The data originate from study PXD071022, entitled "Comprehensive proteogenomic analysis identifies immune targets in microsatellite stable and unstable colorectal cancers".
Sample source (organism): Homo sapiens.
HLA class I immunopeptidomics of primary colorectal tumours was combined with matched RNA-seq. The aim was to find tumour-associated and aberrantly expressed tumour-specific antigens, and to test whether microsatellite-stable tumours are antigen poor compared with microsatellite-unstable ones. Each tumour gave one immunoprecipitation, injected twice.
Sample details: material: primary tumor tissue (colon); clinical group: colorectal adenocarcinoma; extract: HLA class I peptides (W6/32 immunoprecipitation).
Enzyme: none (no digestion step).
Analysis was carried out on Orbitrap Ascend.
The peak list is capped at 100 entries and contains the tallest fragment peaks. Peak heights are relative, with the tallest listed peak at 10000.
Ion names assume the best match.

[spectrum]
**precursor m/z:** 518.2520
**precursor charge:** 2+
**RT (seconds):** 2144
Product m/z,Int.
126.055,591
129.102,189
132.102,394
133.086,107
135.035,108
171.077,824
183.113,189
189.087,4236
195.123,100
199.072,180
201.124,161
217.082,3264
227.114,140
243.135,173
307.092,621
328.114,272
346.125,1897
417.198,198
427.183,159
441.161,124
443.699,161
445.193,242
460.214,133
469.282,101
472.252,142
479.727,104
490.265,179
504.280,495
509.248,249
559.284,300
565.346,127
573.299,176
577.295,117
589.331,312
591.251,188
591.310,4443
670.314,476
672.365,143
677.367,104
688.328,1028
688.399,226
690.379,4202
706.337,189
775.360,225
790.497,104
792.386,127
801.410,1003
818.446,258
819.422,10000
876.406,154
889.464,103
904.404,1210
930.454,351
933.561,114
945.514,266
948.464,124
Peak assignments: 132.102 -> y1 +L, 504.280 -> y4 +RSE, 591.310 -> y5 +S, 690.379 -> y6 +V, 819.422 -> y7 +E, 948.464 -> y8 +E, 217.082 -> b2 +SE, 346.125 -> b3 +E, 445.193 -> b4 +V, 688.328 -> b6 +SR, 775.360 -> b7 +S, 904.404 -> b8 +E, 243.135 -> y2-H2O, 573.299 -> y5-H2O, 672.365 -> y6-H2O, 801.410 -> y7-H2O, 930.454 -> y8-H2O, 199.072 -> b2-H2O, 328.114 -> b3-H2O, 427.183 -> b4-H2O, 670.314 -> b6-H2O, 443.699 -> b8-H2O(2+), 189.087 -> a2, 417.198 -> a4, 876.406 -> a8, 509.248 -> precursor-H2O(2+), 460.214 -> int. SRSE, 472.252 -> int. EVSR
Top candidate: SEEVSRSEL, almost certain
Formula: C41H70N12O19
Calculated monoisotopic mass: 1034.4880 Da
Error: +1.4 ppm
Matched intensity: 85%
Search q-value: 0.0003
Organism: Homo sapiens
Residues whose order the peaks leave open: none